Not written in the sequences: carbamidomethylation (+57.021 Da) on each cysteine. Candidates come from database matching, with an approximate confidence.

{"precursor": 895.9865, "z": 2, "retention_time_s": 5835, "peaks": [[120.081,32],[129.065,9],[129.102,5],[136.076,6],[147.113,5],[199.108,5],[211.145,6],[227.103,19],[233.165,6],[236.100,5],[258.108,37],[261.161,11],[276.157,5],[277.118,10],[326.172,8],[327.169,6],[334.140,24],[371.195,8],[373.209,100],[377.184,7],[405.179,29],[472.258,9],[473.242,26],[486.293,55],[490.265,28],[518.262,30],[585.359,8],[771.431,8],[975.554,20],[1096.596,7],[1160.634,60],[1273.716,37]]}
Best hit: AGEFLLGQGFSVVLPEK [99%]
Molecular formula: C84H131N19O24
Theoretical neutral mass: 1789.9614 Da
Precursor error: -1.7 ppm
Intensity explained: 87%
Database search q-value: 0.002
Protein: Long-chain-fatty-acid--CoA ligase (A0A3Q7EN83)
Organism: Solanum lycopersicum
Precursor neutral mass: 1789.958 Da
Termini: one end was not made by the enzyme
Order not shown by the fragments: A1-G2, G7-Q8, G9-V12
Peak identities:
- y1, 147.113
- y2, 276.157
- y3, 373.209
- y4, 486.293
- y5, 585.359
- y9, 975.554
- y11, 1160.634
- y12, 1273.716
- b2, 129.065
- b3, 258.108
- b4, 405.179
- b5, 518.262
- y1-H2O, 129.102
- a4, 377.184
- a5, 490.265
- internal PE-CO, 199.108
- internal LP, 211.145
- internal PE, 227.103
- internal FL-CO, 233.165
- internal FL, 261.161
- internal EF, 277.118
- internal GEF, 334.140
- F immonium, 120.081

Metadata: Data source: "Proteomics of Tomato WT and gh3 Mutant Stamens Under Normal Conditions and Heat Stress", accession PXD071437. The sample was obtained from Solanum lycopersicum. Experimental condition: strain: Micro-Tom; material: stamens from 10 mm floral buds. The peptides come from proteins digested with trypsin. Acquisition instrument: Q Exactive.